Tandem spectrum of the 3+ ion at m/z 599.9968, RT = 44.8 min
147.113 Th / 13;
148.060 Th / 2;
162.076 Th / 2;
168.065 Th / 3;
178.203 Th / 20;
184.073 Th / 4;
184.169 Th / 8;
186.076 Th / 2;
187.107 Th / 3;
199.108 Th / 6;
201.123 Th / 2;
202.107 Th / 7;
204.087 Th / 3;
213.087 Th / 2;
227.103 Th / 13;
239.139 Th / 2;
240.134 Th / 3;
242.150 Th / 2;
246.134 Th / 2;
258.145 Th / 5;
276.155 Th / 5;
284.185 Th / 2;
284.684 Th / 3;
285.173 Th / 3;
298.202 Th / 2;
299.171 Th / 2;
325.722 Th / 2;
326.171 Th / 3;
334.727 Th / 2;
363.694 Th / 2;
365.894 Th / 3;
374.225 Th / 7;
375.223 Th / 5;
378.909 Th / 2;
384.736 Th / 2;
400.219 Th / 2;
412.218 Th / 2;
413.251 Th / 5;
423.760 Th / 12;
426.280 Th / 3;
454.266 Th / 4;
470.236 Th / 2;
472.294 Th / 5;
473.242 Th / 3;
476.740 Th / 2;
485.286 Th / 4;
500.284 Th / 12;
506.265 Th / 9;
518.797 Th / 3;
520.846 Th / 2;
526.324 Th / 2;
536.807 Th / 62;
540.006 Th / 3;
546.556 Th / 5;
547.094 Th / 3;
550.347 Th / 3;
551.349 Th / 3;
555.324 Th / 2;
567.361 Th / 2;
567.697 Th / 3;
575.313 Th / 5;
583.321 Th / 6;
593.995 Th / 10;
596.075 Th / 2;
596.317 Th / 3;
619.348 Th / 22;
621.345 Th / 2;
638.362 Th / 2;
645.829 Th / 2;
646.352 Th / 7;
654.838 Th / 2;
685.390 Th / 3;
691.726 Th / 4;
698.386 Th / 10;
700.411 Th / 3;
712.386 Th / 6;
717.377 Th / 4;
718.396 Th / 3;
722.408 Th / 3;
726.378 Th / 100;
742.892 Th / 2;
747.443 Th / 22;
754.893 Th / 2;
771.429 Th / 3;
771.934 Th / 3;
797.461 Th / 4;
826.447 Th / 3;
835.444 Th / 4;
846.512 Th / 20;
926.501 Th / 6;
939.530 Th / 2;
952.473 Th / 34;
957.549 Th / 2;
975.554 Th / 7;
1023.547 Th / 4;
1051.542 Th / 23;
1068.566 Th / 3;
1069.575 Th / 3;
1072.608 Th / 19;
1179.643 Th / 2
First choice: [Acetyl]-TIRSPEPEVKIMVEK
Chance of being right: 99%
Modified residues: acetylation on the N-terminus; Theoretical neutral mass: 1796.9706 Da; Intensity explained: 70%; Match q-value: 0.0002; Observed mass: 1796.969 Da; Residues whose order the peaks leave open: T1-I2
Marked peaks:
147.11,y1 +K
276.16,y2 +E
375.22,y3 +V
506.27,y4 +M
619.35,y5 +I
747.44,y6 +K
374.23,y6 2+
846.51,y7 +V
423.76,y7 2+
975.55,y8 +E
1072.61,y9 +P
536.81,y9 2+
771.43,y13 2+
413.25,b3 +[Acetyl]-TIR
500.28,b4 +S
299.17,b5 2+ +P
726.38,b6 +E
363.69,b6 2+
412.22,b7 2+ +P
952.47,b8 +E
476.74,b8 2+
1051.54,b9 +V
1179.64,b10 +K
712.39,b12 2+ +IM
826.45,b14 2+ +VE
258.15,y2-H2O
957.55,y8-H2O
239.14,b2-H2O
698.39,a6
1023.55,a9
594.00,precursor-H2O 3+
199.11,internal PE-CO
227.10,internal PE
326.17,internal PEV
454.27,internal PEVK
470.24,internal RSPE
472.29,internal VKIM
473.24,internal IMVE
771.93,y13 2+ M+1

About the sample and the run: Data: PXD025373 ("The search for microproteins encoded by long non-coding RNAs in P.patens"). The biological source of the sample is Physcomitrium patens. Conditions of this sample: material: gametophore; extract: endogenous peptides. The peptides were measured without protease digestion. Mass spectrometer Q Exactive HF, fragmentation HCD.